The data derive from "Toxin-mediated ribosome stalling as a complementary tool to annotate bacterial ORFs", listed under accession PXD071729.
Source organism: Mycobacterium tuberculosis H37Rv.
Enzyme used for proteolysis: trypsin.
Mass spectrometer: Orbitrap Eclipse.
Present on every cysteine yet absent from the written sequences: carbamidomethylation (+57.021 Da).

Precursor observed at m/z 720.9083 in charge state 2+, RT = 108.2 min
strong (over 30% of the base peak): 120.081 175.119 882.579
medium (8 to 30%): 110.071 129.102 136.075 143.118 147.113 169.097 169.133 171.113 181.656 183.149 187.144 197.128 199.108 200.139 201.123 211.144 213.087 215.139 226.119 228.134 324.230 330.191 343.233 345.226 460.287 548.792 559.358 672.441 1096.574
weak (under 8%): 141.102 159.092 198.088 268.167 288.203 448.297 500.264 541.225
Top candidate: GTGDDLPILVLTAR
Certainty: 0.90
Molecular formula: C63H109N17O21
Monoisotopic mass: 1439.7984 Da
Cleavages seen: 5 of 13
From protein: Response regulator MprA (mprA, P9WGM9)
Protein positions: 70-83
Taxon: Mycobacterium tuberculosis
Order not shown by the fragments: G1-L6, P7-I8, L11-A13
Ion assignments: [(175.119, "y1"), (460.287, "y4"), (559.358, "y5"), (672.441, "y6"), (882.579, "y8"), (198.088, "b3-H2O"), (541.225, "b6-H2O"), (324.230, "LPI internal")]